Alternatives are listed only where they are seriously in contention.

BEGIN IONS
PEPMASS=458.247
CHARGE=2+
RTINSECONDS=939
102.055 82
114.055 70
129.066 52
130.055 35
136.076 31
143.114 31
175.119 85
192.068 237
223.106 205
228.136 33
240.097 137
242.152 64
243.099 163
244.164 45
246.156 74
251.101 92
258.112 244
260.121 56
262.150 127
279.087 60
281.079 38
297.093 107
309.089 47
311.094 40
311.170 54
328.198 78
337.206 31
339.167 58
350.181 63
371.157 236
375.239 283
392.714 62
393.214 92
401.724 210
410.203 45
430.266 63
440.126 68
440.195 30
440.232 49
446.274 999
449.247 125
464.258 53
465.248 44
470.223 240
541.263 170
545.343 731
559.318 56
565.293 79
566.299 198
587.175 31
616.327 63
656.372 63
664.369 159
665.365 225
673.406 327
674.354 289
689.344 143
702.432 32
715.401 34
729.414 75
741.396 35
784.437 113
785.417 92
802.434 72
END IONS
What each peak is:
y(1) +R: 175.119
y(2) +S: 262.150
y(3) +L: 375.239
y(4) +A: 446.274
y(5) +V: 545.343
y(6) +Q: 673.406
y(6)^2: 337.206
y(7) +E: 802.434
y(7)^2: 401.724
b(1) +(+42.01)-A: 114.055
b(2) +E: 243.099
b(3) +Q: 371.157
b(4) +V: 470.223
b(5) +A: 541.263
y(6)-NH3: 656.372
y(6)-H2O^2: 328.198
y(7)-H2O: 784.437
y(7)-NH3: 785.417
y(7)-H2O^2: 392.714
y(7)-NH3^2: 393.214
parent-H2O^2: 449.247
internal QV: 228.136
internal EQ-H2O: 240.097
internal EQ: 258.112
immonium E: 102.055
Interpretation: (+42.01)-AEQVALSR
Posterior probability: 99%
Modified residues: acetylation on the N-terminus | Elemental formula: C38H66N12O14 | Calculated monoisotopic mass: 914.4821 Da | Backbone bonds with an ion: 7 of 7 | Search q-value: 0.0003 | Source protein: Glucose-6-phosphate 1-dehydrogenase (G6PD, P11413) | Protein positions: 2-9 | Precursor neutral mass: 914.479 Da

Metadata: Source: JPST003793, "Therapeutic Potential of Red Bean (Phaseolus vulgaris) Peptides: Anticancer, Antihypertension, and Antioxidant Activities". Species: Homo sapiens. Sample details: material: cells; treatment: RB-8 peptide (LIIPATSTKFL); dose: 490.625 µg/mL; time: 24 h; medium: DMEM with 10% fetal bovine serum; method: nanoLC-Q-TOF shotgun proteomics. Proteolytic enzyme: trypsin.